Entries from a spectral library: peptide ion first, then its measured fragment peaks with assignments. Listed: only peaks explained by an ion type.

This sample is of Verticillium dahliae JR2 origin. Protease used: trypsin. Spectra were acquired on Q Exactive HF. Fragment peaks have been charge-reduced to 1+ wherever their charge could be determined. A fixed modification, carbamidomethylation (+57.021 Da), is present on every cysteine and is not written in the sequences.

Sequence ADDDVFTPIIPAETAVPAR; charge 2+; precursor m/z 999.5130
- {175.1189, 21} "y1"
- {183.1498, 17} "int PI-CO"
- {187.0714, 26} "b2"
- {187.1082, 15} "int DV-CO"
- {211.1441, 36} "int PI"
- {215.1031, 17} "int DV"
- {219.1499, 11} "int VF-CO"
- {231.0618, 18} "int DD"
- {247.1438, 19} "int VF"
- {249.1234, 24} "int FT"
- {302.0978, 30} "b3"
- {312.1916, 19} "int TPI"
- {324.2275, 19} "int PII"
- {330.1297, 56} "int DDV"
- {343.2086, 116} "y3"
- {346.0881, 54} "int DDD"
- {348.1910, 12} "int VFT"
- {417.1228, 145} "b4"
- {425.2765, 13} "int TPII"
- {442.2804, 14} "y4"
- {445.1539, 32} "int DDDV"
- {477.1982, 13} "int DDVF"
- {488.1984, 73} "a5"
- {498.1816, 17} "b5-H2O"
- {516.1907, 79} "b5"
- {569.2920, 21} "int PAETAV"
- {614.3610, 43} "y6"
- {635.2642, 16} "a6"
- {663.2623, 35} "b6"
- {736.3152, 15} "a7"
- {746.2993, 48} "b7-H2O"
- {764.3104, 49} "b7"
- {911.4953, 462} "y9"
- {1024.5804, 92} "y10"
- {1069.5209, 19} "b10-H2O"
- {1137.6649, 34} "y11"
- {1234.7156, 1000} "y12"
- {1335.7635, 235} "y13"
- {1464.8152, 17} "y14-H2O"
- {1482.8306, 261} "y14"
P(correct): 0.99

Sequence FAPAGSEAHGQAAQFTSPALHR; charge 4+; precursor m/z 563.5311
- {169.0975, 105} "int AP"
- {175.1193, 68} "y1"
- {185.0918, 12} "int SP"
- {186.0886, 11} "int GQ"
- {191.1183, 189} "a2"
- {200.1039, 15} "int QA"
- {219.1129, 81} "b2"
- {221.1289, 11} "int FT-CO"
- {226.1188, 16} "int PAG"
- {231.1124, 41} "int FT-H2O"
- {249.1217, 10} "int FT"
- {312.1777, 51} "y2"
- {340.6966, 45} "y6++"
- {425.2628, 76} "y3"
- {496.3001, 141} "y4"
- {513.2332, 12} "int PAGSEA"
- {593.3524, 1000} "y5"
- {680.3845, 359} "y6"
- {781.4351, 247} "y7"
- {928.5032, 170} "y8"
- {1056.5555, 37} "y9"
P(correct): 0.99

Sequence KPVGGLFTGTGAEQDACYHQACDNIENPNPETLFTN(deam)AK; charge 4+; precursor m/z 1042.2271
- {333.1772, 72} "y3"
- {434.2249, 97} "y4"
- {581.2927, 156} "y5"
- {694.3787, 63} "y6"
- {699.4205, 63} "b7"
- {729.8696, 49} "b15++"
- {795.4280, 120} "y7"
- {800.4688, 57} "b8"
- {958.5533, 47} "b10"
- {1003.5158, 83} "y9-H2O"
- {1021.5246, 1000} "y9"
- {1059.4928, 73} "b20++"
- {1086.5962, 64} "b12"
- {1135.5695, 116} "y10"
- {1215.6270, 211} "b13"
- {1232.6215, 234} "y11"
- {1343.6954, 74} "b14"
- {1346.1116, 85} "b25++"
- {1346.6270, 197} "y37+++"
- {1410.6332, 121} "b26++"
- {1457.6873, 109} "y13-H2O"
- {1459.1281, 70} "b27-NH3++"
- {1475.7198, 139} "y13"
- {1989.9031, 94} "b19"
- {2048.9031, 46} "y18"
- {2189.0051, 288} "b21"
- {2349.0396, 135} "b22"
- {2560.0930, 107} "b24-H2O"
- {2578.0991, 874} "b24"
- {2690.2048, 169} "y23-H2O"
- {2803.2161, 88} "b26-NH3"
- {2820.2239, 274} "b26"
- {2934.2600, 676} "b27"
- {3127.3088, 69} "b29-H2O"
- {3145.3447, 99} "b29"
P(correct): 0.95

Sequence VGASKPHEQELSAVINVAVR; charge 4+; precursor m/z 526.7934
- {157.0972, 100} "b2"
- {158.0922, 28} "y1-NH3"
- {159.0756, 18} "int AS"
- {171.1129, 77} "int AV"
- {173.1294, 21} "int LS-CO"
- {175.1192, 224} "y1"
- {183.1130, 57} "int LS-H2O"
- {186.1239, 87} "int NV-CO"
- {201.1231, 24} "int LS"
- {214.1187, 67} "int NV"
- {216.1349, 24} "int SK"
- {228.1346, 127} "b3"
- {235.1192, 20} "int PH"
- {257.1610, 55} "y2-NH3"
- {274.1876, 94} "y2"
- {285.1566, 47} "int NVA"
- {297.1566, 21} "b4-H2O"
- {315.1646, 20} "b4"
- {327.2031, 23} "int VIN"
- {328.1986, 50} "y3-NH3"
- {345.2246, 526} "y3"
- {444.2932, 335} "y4"
- {541.3132, 158} "y5-NH3"
- {558.3370, 1000} "y5"
- {579.7978, 28} "b11-H2O++"
- {587.3149, 17} "b17+++"
- {621.2601, 22} "int PHEQE"
- {654.3899, 128} "y6-NH3"
- {671.4197, 249} "y6"
- {717.3777, 96} "b14++"
- {734.3474, 31} "int PHEQEL"
- {806.4139, 23} "b8"
- {934.4706, 87} "b9"
- {1035.5175, 41} "a10"
- {1063.5153, 336} "b10"
- {1148.6135, 61} "a11"
- {1176.5991, 236} "b11"
- {1245.6217, 467} "b12-H2O"
- {1263.6331, 257} "b12"
- {1316.6606, 467} "b13-H2O"
- {1334.6722, 501} "b13"
P(correct): 0.99